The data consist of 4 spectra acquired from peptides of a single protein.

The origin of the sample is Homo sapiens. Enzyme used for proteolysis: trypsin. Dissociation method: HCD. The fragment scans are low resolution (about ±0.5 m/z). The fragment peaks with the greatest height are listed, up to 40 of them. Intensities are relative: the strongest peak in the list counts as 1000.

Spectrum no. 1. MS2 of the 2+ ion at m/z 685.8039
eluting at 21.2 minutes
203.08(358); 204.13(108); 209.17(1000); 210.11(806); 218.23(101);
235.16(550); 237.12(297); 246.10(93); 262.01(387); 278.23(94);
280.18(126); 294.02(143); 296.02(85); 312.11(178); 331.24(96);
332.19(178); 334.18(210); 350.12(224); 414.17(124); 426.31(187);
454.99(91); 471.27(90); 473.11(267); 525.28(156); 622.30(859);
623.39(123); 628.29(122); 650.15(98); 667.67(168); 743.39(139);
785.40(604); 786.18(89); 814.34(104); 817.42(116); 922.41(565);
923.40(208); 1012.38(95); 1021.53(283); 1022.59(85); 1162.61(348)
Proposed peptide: DPHVHYPSC(+57.02)MK
Match probability: 0.99
Not ruled out: none in contention
Fragment assignments:
* 278.23 = y2
* 525.28 = y4
* 622.30 = y5
* 785.40 = y6
* 922.41 = y7
* 1021.53 = y8
* 628.29 = y10++
* 350.12 = b3
* 332.19 = b3-H2O
* 623.39 = y5 isotope
* 923.40 = y7 isotope
* 1022.59 = y8 isotope

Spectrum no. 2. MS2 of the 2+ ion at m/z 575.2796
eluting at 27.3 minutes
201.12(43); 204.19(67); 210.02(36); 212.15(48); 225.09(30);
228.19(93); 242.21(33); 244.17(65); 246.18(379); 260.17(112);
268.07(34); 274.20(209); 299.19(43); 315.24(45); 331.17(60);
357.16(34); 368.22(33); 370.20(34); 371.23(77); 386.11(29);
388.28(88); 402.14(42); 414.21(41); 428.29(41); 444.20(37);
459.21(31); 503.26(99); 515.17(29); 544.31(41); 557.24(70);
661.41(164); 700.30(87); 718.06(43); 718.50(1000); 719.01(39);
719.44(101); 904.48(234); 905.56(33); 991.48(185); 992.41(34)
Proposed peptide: SASWGSADQLK
Match probability: 0.99
Not ruled out: none in contention
Fragment assignments:
* 260.17 = y2
* 388.28 = y3
* 503.26 = y4
* 661.41 = y6
* 331.17 = y6++
* 718.50 = y7
* 904.48 = y8
* 991.48 = y9
* 246.18 = b3
* 242.21 = y2-H2O
* 370.20 = y3-H2O
* 371.23 = y3-NH3
* 557.24 = y5-NH3
* 700.30 = y7-H2O
* 228.19 = b3-H2O
* 414.21 = b4-H2O
* 905.56 = y8 isotope
* 992.41 = y9 isotope

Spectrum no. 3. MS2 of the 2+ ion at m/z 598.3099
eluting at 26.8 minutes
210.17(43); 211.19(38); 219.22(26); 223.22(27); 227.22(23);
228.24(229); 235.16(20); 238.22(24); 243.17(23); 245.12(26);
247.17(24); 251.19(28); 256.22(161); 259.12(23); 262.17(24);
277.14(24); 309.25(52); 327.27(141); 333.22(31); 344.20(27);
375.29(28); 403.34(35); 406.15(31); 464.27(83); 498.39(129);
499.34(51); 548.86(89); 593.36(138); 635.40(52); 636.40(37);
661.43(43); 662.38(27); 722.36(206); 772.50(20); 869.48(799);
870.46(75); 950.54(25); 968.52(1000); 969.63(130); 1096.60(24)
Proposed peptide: VKVFEEMASR
Match probability: 0.99
Not ruled out: none in contention
Fragment assignments:
* 262.17 = y2
* 333.22 = y3
* 464.27 = y4
* 593.36 = y5
* 722.36 = y6
* 869.48 = y7
* 968.52 = y8
* 1096.60 = y9
* 548.86 = y9++
* 228.24 = b2
* 327.27 = b3
* 245.12 = y2-NH3
* 950.54 = y8-H2O
* 210.17 = b2-H2O
* 309.25 = b3-H2O
* 870.46 = y7 isotope
* 969.63 = y8 isotope

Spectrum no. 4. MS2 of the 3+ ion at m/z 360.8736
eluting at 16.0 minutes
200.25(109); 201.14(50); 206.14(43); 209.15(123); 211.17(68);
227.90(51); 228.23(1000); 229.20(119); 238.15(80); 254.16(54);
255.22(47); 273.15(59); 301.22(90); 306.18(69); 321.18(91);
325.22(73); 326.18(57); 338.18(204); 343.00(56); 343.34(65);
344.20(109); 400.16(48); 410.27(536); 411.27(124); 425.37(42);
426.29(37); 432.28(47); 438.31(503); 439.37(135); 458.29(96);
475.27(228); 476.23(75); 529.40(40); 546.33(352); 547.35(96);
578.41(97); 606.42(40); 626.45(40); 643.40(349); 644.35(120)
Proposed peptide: RAPLPAHYR
Match probability: 0.99
Not ruled out: none in contention
Fragment assignments:
* 338.18 = y2
* 475.27 = y3
* 238.15 = y3++
* 546.33 = y4
* 643.40 = y5
* 228.23 = b2
* 325.22 = b3
* 438.31 = b4
* 606.42 = b6
* 321.18 = y2-NH3
* 458.29 = y3-NH3
* 200.25 = a2
* 439.37 = b4 isotope
* 476.23 = y3 isotope
* 547.35 = y4 isotope
* 644.35 = y5 isotope

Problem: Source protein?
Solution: Glucocorticoid-induced transcript 1 protein (GLCCI1, Q86VQ1).

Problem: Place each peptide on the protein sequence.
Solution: DPHVHYPSCMK (188-198), SASWGSADQLK (221-231), RAPLPAHYR (331-339), VKVFEEMASR (426-435).

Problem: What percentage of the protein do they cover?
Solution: 7% of the sequence (41 out of 547 residues).